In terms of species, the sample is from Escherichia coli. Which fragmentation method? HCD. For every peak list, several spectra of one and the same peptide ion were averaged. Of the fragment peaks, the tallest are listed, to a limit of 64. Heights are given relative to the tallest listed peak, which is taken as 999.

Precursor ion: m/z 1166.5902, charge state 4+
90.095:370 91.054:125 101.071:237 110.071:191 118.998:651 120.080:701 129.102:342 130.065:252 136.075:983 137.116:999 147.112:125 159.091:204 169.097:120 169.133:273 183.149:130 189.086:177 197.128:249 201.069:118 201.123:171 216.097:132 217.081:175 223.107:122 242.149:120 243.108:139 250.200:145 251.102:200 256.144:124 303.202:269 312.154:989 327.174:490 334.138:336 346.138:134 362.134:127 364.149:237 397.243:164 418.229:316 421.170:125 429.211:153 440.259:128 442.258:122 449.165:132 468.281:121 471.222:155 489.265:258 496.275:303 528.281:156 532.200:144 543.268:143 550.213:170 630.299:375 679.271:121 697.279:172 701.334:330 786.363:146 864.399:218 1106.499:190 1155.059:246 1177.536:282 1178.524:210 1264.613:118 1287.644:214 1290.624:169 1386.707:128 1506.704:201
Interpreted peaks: 101.07 is imm. Q, 110.07 is imm. H, 120.08 is imm. F, 129.10 is y1-H2O, 136.08 is imm. Y, 147.11 is y1, 159.09 is imm. W, 303.20 is y3, 312.15 is internal PVD, 334.14 is b3, 397.24 is internal SLPV, 418.23 is y4, 429.21 is b4-H2O, 489.27 is y5, 496.28 is internal PVDIA, 528.28 is b5-H2O, 1264.61 is b11
Best candidate: EFGLVYLEGQQPWSLPVDIALPCATQNELDVDAAHQLIAN[Deamidated]GVK
Confidence in the match: 60%
Also possible: something unlisted, probability 40%